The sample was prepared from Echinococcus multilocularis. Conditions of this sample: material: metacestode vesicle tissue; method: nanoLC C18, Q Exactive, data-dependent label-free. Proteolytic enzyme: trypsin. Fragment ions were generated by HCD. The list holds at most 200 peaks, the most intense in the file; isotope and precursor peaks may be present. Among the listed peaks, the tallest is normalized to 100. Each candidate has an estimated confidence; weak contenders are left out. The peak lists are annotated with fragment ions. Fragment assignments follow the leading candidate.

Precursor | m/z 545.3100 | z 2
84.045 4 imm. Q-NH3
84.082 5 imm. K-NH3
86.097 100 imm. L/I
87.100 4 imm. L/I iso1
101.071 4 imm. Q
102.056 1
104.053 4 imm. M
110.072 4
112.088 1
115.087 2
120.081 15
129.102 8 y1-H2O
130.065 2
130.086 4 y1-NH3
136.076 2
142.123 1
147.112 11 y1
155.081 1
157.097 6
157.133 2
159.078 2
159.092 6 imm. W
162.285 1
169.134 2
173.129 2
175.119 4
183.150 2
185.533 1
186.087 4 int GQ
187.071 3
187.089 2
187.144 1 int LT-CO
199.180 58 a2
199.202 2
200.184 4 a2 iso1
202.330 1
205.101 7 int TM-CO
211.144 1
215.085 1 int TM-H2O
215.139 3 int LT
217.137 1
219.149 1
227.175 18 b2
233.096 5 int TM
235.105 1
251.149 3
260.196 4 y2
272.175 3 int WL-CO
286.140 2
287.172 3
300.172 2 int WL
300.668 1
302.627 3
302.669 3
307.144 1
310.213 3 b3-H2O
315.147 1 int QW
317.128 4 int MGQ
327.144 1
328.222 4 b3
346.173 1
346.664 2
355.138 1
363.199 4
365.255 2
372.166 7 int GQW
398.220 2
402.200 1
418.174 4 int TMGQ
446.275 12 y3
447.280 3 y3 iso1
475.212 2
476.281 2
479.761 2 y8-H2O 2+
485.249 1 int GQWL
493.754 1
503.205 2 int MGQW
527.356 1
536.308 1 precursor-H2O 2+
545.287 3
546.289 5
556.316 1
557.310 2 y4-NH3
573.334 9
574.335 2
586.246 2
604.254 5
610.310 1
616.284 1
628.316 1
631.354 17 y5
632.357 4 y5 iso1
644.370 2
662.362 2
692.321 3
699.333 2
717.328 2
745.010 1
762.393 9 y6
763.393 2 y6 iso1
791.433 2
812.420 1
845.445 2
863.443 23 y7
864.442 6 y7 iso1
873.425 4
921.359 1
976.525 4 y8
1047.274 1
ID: LLTMGQWLK
Confidence: near certain
Mods: none; Monoisotopic mass: 1088.6052 Da; Precursor error: +0.2 ppm; Source protein: alpha-L-fucosidase (A0A068Y6A2); Measured neutral mass: 1088.605 Da; Order taken from the database: G5-Q6